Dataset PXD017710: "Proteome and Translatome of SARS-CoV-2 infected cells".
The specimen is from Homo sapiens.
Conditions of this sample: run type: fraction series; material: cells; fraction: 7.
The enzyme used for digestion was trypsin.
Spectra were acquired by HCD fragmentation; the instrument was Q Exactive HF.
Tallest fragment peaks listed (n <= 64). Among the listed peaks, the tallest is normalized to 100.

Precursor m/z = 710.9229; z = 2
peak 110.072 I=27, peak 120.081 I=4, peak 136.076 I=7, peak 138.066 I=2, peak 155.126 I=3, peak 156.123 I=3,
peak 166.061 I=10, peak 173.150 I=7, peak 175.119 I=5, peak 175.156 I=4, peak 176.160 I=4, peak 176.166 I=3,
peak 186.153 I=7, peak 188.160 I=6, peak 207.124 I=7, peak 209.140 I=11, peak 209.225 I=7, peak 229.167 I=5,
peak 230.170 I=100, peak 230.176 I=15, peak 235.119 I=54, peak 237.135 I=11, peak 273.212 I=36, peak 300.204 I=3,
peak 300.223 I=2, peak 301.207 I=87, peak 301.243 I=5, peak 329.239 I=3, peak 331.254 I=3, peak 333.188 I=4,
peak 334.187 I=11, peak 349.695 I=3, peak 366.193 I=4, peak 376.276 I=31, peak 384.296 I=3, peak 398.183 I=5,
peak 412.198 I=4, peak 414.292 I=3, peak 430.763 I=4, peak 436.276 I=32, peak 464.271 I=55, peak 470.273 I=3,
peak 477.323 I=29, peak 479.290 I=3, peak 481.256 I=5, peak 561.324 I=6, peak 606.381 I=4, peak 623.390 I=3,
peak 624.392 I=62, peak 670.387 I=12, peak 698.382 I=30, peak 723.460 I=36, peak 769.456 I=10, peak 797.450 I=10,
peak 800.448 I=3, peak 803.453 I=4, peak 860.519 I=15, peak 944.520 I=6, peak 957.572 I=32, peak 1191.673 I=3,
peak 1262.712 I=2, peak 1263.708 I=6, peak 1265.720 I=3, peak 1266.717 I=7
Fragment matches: 376.276 [y1], 477.323 [y2], 624.392 [y3], 723.460 [y4], 860.519 [y5], 430.763 [y5(2+)], 957.572 [y6], 479.290 [y6(2+)], 301.207 [b1], 464.271 [b2], 561.324 [b3], 698.382 [b4], 349.695 [b4(2+)], 797.450 [b5], 944.520 [b6], 606.381 [y3-H2O], 273.212 [a1], 436.276 [a2], 670.387 [a4], 769.456 [a5], 207.124 [int PH-CO], 209.140 [int HV-CO], 235.119 [int PH], 237.135 [int HV], 334.187 [int PHV], 398.183 [int YPH], 481.256 [int PHVF], 110.072 [immonium H], 120.081 [immonium F], 136.076 [immonium Y], 230.170 [intact tag]
Likeliest peptide: [TMT6plex]-AYPHVFTK[TMT6plex], secure, 99%
Molecular formula: C63[13C]8H107N13[15N]2O15
Monoisotopic mass: 1419.8280 Da
Matched intensity: 83%
Precursor neutral mass: 1419.831 Da